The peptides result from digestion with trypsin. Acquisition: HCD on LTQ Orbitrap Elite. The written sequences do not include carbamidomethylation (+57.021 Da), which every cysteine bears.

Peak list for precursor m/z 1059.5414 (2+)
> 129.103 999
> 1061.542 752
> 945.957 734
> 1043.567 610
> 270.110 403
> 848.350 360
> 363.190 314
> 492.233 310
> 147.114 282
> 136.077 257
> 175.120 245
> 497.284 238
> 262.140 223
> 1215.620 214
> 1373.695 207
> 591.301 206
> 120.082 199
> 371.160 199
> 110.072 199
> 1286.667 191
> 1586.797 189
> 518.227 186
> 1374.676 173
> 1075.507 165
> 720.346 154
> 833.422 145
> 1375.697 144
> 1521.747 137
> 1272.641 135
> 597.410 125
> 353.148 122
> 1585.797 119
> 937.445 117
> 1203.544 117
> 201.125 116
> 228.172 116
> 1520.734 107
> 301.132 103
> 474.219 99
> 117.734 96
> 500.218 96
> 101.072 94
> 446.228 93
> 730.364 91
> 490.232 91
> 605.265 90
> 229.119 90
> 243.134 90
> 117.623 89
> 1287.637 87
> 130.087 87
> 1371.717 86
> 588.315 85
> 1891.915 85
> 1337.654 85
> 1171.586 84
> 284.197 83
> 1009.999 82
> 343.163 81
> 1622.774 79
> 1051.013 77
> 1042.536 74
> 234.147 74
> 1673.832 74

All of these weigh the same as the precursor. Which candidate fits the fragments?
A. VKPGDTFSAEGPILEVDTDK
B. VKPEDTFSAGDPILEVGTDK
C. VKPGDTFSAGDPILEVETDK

C, namely VKPGDTFSAGDPILEVETDK.

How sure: secure, 99%
Assignments:
- y1, 147.11
- y2, 262.14
- y3, 363.19
- y4, 492.23
- y5, 591.30
- y6, 720.35
- y7, 833.42
- y9, 1043.57
- y11, 1215.62
- y12, 1286.67
- y13, 1373.70
- y14, 1520.73
- y18^2, 945.96
- y19^2, 1010.00
- b2, 228.17
- b11, 1075.51
- y1-H2O, 129.10
- y1-NH3, 130.09
- y4-H2O, 474.22
- y18-NH3^2, 937.45
- parent-NH3^2, 1051.01
- internal-PGD, 270.11
- internal-PGDT, 371.16
- internal-PGDTF, 518.23
- immonium F, 120.08
- y14 iso1, 1521.75